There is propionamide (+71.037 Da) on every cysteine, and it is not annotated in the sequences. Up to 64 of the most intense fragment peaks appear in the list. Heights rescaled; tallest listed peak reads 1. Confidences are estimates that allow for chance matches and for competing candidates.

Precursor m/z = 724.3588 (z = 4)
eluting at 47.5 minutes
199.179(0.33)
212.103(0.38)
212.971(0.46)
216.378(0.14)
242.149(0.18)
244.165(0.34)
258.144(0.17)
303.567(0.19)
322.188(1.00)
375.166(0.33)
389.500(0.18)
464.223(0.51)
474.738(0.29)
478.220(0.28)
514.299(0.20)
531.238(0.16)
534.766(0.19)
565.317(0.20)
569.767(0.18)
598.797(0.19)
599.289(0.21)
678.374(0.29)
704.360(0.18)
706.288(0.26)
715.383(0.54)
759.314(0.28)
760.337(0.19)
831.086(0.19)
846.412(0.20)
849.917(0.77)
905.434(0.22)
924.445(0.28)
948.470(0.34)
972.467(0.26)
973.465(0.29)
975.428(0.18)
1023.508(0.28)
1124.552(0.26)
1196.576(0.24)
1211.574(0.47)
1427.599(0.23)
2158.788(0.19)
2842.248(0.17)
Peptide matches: {"SANPHDHPVIQPNYLSTETDIKDFR": "90%"}
PTMs: none; Theoretical neutral mass: 2893.3995 Da; Backbone bonds with an ion: 8 of 24; Organism: Bos taurus; Observed mass: 2893.406 Da; Stretches of unproven order: S1-H7, P8-V9, P12-L15, E18-D23, F24-R25
Fragment assignments:
ion	m/z
y2	322.188
internal PNY	375.166
b9++	478.220
b10++	534.766
b11++	598.797
b7	759.314
y14++	849.917
y15-NH3++	905.434
y8	1023.508
y9	1124.552
b11	1196.576
y10	1211.574

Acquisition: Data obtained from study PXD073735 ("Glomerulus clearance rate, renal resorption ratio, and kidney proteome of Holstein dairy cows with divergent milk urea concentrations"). The specimen is from Bos taurus. Sample conditions: strain: German Holstein; material: kidney cortex and medulla; medium: total mixed ration, 15% crude protein. The protein sample was treated with trypsin for digestion. Instrument for these spectra: Q Exactive HF.